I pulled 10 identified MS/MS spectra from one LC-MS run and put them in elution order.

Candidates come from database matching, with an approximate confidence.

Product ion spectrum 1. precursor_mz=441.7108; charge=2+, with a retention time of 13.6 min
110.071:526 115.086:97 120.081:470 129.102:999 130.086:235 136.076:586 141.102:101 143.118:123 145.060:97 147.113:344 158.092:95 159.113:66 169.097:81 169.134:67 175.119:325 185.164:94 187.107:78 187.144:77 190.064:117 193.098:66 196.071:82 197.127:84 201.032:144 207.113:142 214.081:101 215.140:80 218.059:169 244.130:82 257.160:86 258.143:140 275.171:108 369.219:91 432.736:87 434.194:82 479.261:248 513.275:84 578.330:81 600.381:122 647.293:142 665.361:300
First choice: GC(+57.02)SVGFQK
Probability: 0.99
Alternatives: none found
Peak assignments:
  129.102 y1-H2O
  120.081 imm F
  147.113 y1
  665.361 y6
  479.261 y4
  130.086 y1-NH3
  218.059 b2
  258.143 y2-NH3
  190.064 a2
  275.171 y2
  257.160 y2-H2O
  244.130 internal SVG
  578.330 y5

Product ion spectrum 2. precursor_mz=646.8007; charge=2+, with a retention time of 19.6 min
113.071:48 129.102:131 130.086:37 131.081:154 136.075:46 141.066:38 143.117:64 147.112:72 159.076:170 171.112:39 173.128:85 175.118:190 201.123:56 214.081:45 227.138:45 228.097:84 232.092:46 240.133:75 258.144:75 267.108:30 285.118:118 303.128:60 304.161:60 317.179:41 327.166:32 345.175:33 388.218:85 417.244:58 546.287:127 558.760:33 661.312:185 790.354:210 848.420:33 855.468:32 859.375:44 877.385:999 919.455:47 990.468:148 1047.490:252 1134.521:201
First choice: ASSGLSEDEIER
Probability: 0.99
Alternatives: none found
Peak assignments:
  877.385 y7
  1047.490 y9
  790.354 y6
  1134.521 y10
  175.118 y1
  661.312 y5
  159.076 b2
  131.081 a2
  990.468 y8
  546.287 y4
  285.118 b4-H2O
  173.128 internal LS-CO
  228.097 b3-H2O
  258.144 internal SGL
  240.133 internal SGL-H2O
  143.117 internal GL-CO
  304.161 y2
  303.128 b4
  417.244 y3
  201.123 internal LS
  232.092 internal SSG
  214.081 internal SSG-H2O
  859.375 y7-H2O
  171.112 internal GL
  141.066 b2-H2O
  558.760 y10-H2O++
  345.175 internal SSGL

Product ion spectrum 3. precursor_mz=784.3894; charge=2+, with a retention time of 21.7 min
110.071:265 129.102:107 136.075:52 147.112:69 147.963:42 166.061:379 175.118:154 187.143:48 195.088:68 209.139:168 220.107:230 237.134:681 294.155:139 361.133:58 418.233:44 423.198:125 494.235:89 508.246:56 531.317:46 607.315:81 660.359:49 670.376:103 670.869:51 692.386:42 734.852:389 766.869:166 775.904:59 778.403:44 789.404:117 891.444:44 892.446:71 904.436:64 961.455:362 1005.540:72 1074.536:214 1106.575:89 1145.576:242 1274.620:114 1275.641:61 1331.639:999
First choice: VHGEALGDEEIAATR
Probability: 0.99
Alternatives: none found
Peak assignments:
  1331.639 y13
  237.134 b2
  734.852 y14++
  961.455 y9
  110.071 imm H
  1145.576 y11
  1074.536 y10
  209.139 a2
  175.118 y1
  294.155 b3
  423.198 b4
  789.404 y7
  1274.620 y12
  494.235 b5
  607.315 b6
  195.088 internal HG
  904.436 y8
  660.359 y6
  531.317 y5
  418.233 y4

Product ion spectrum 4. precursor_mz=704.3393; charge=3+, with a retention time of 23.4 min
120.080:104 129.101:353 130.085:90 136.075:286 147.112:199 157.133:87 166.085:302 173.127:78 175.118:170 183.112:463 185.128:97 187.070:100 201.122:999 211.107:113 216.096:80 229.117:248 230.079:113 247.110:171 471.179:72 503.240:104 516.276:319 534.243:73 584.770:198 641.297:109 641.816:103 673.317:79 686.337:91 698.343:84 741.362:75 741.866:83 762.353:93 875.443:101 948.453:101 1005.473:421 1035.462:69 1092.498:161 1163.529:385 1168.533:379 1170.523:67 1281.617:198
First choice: EVADNTSILYGGSC(+57.02)KPSNAK
Probability: 0.90
Alternatives: none found
Peak assignments:
  201.122 a2
  1005.473 y10
  1168.533 y11
  129.101 y1-H2O
  516.276 y5
  136.075 imm Y
  229.117 b2
  147.112 y1
  584.770 y11++
  1281.617 y12
  211.107 b2-H2O
  503.240 y10++
  948.453 y9
  187.070 internal AD
  130.085 y1-NH3
  216.096 internal NT

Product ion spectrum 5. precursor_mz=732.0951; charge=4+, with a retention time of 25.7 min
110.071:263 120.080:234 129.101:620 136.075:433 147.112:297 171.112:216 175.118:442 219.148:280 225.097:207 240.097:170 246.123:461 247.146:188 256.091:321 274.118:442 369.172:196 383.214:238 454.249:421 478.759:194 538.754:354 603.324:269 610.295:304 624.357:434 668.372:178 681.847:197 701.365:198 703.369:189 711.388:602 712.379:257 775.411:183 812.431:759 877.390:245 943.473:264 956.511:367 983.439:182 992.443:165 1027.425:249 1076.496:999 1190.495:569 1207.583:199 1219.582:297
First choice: TPQC(+57.02)HLTSTYKGTYDQTMTSGIAAHR
Probability: 0.90
Alternatives: none found
Peak assignments:
  812.431 y8
  711.388 y7
  175.118 y1
  624.357 y6
  136.075 imm Y
  454.249 y4
  943.473 y9
  110.071 imm H
  877.390 b15++
  383.214 y3
  171.112 a2
  369.172 b6++
  983.439 b17-NH3++

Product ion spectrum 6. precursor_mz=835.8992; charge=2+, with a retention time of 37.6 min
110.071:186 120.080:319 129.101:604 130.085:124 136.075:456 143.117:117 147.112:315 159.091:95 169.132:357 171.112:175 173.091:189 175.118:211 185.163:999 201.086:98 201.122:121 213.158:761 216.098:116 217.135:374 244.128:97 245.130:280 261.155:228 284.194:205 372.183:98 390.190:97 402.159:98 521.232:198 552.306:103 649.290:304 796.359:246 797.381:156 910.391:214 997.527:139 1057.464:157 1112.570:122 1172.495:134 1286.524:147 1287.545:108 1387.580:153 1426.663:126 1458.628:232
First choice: IVATNDFNFGAMENK
Probability: 0.99
Alternatives: none found
Peak assignments:
  185.163 a2
  213.158 b2
  129.101 y1-H2O
  120.080 imm F
  147.112 y1
  649.290 y6
  796.359 y7
  1458.628 y13
  261.155 y2
  910.391 y8
  284.194 b3
  521.232 y4
  173.091 internal AT
  171.112 internal VA
  1057.464 y9
  1387.580 y12
  1286.524 y11
  1172.495 y10
  130.085 y1-NH3
  143.117 internal VA-CO
  216.098 internal TN
  372.183 y3-H2O
  402.159 internal ATND
  244.128 y2-NH3
  390.190 y3

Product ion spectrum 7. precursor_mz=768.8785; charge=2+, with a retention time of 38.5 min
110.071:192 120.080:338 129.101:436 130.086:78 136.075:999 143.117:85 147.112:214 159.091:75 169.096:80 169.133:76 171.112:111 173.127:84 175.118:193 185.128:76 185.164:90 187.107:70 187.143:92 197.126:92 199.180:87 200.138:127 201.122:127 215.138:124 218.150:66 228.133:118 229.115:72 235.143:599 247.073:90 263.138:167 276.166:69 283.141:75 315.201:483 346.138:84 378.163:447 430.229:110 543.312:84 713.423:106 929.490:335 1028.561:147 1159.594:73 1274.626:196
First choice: YVDMVSEGILDPAK
Probability: 0.90
Alternatives: none found
Peak assignments:
  136.075 imm Y
  235.143 a2
  315.201 y3
  378.163 b3
  129.101 y1-H2O
  929.490 y9
  147.112 y1
  1274.626 y12
  263.138 b2
  1028.561 y10
  201.122 y2-NH3
  200.138 y2-H2O
  171.112 internal GI
  430.229 y4
  713.423 y7
  247.073 internal DM
  143.117 internal GI-CO
  543.312 y5
  169.096 internal PA
  130.086 y1-NH3
  1159.594 y11
  229.115 internal LD
  187.107 internal VS
  218.150 y2

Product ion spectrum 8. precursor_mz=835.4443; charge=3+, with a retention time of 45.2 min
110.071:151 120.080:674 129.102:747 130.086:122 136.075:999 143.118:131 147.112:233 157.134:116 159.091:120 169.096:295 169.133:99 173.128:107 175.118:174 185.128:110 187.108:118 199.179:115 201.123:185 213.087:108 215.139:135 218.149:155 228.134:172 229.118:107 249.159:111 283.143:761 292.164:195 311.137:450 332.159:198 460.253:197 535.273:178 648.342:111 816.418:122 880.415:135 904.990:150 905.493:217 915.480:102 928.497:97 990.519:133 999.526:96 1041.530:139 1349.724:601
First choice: FYINSAPAYKPYVTQLITTDAK
Probability: 0.90
Alternatives: none found
Peak assignments:
  136.075 imm Y
  283.143 a2
  129.102 y1-H2O
  120.080 imm F
  1349.724 y12
  311.137 b2
  169.096 internal AP
  147.112 y1
  905.493 y16++ iso1
  332.159 internal PAY
  460.253 internal PAYK
  292.164 internal YK
  201.123 y2-NH3
  535.273 y5
  228.134 internal IN
  218.149 y2
  904.990 y16++
  215.139 internal IT
  130.086 y1-NH3

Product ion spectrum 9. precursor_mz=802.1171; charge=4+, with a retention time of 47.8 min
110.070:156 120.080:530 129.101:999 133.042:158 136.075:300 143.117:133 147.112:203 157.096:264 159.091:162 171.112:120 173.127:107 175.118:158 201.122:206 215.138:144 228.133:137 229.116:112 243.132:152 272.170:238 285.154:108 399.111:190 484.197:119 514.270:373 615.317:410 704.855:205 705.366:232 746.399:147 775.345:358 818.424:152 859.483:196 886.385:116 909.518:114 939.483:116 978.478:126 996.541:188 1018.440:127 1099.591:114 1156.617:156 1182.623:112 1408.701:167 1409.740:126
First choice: GVQEADFLAHVDKLSEDAFDDQC(+57.02)TGANPR
Probability: 0.90
Alternatives: none found
Peak assignments:
  129.101 a2
  120.080 imm F
  615.317 y6
  514.270 y5
  775.345 y7
  157.096 b2
  272.170 y2
  201.122 internal LS
  133.042 imm C(cam)
  175.118 y1
  110.070 imm H
  228.133 internal VQ
  886.385 y8-NH3
  285.154 b3
  173.127 internal LS-CO
Probable second peptide in the scan: QGDDIEILNPEWHIATLGEGAK, 3+, precursor 802.74. Ions: y1 147.112, y8 746.399, y9 859.483, y10 996.541, y11 1182.623

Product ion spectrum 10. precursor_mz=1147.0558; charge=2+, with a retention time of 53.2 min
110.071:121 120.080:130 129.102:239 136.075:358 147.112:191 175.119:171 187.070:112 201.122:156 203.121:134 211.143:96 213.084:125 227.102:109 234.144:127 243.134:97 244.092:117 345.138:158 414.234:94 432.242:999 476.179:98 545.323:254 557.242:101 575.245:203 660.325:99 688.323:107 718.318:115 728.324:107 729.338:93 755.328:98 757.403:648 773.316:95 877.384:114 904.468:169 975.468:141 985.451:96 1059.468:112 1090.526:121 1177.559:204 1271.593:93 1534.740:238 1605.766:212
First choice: MVTGGEIADELSDAFPDIPTSK
Probability: 0.90
Alternatives: none found
Peak assignments:
  432.242 y4
  757.403 y7
  545.323 y5
  129.102 y1-H2O
  1534.740 y14
  1605.766 y15
  1177.559 y11
  575.245 b6
  147.112 y1
  904.468 y8
  345.138 internal TGGE
  201.122 internal VT
  203.121 a2
  120.080 imm F
  234.144 y2
  213.084 internal PD
  1090.526 y10
  244.092 internal GGE
  187.070 internal GE
  688.323 b7
  557.242 b6-H2O
  243.134 internal EI
  211.143 internal IP
  414.234 y4-H2O

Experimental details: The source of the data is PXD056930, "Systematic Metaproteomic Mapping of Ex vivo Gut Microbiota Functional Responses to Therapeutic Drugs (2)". The study tests how 312 therapeutic compounds affect the metaproteomes of six ex vivo cultured human gut microbiota, looking at functional redundancy and antimicrobial resistance proteins. This deposit holds two label-free runs from the drug-screen plates. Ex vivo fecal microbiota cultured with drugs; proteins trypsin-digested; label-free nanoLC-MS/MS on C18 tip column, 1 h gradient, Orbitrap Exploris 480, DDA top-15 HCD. Sample conditions: organism: human gut metagenome; material: feces (ex vivo cultured gut microbiota). Proteins were proteolysed with trypsin. The mass spectrometer used was Orbitrap Exploris 480, with HCD as the fragmentation method.